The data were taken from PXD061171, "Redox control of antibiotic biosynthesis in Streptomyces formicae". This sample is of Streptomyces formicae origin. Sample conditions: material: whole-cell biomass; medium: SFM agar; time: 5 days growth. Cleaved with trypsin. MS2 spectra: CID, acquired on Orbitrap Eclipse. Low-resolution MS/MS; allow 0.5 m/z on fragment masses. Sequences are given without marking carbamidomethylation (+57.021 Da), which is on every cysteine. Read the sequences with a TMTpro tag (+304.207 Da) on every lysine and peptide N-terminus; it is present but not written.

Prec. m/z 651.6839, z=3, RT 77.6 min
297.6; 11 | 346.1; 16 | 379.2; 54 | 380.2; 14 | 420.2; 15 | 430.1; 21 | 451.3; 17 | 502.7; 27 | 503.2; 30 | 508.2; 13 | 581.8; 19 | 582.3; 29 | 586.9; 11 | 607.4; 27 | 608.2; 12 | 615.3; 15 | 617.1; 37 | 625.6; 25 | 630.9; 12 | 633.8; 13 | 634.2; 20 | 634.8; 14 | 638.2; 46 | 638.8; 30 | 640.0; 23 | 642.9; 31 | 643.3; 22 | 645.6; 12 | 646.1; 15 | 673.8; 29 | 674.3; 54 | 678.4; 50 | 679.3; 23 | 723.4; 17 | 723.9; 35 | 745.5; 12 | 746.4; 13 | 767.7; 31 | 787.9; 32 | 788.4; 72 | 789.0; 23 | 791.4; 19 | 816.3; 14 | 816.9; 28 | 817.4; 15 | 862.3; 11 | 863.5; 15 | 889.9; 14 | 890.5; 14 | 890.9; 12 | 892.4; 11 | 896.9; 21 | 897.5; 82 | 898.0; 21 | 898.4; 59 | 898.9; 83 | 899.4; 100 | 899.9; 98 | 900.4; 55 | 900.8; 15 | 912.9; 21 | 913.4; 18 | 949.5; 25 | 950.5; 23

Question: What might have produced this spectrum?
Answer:
- DRDALESALAVEGFR | 99%

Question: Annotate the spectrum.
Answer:
y3 379.2
y4 508.2
y5 607.4
y6 678.4
y7 791.4
y9 949.5
y14²⁺ 767.7
b1 420.2
b8²⁺ 581.8
b9²⁺ 638.2
b10²⁺ 673.8
b11²⁺ 723.9
b12²⁺ 787.9
b4-NH3 745.5
y3+i 380.2
y5+i 608.2
y6+i 679.3

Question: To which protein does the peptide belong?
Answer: Putative transcriptional regulator, TetR family (KY5_6647c, A0A291QJP8), residues 54 to 68.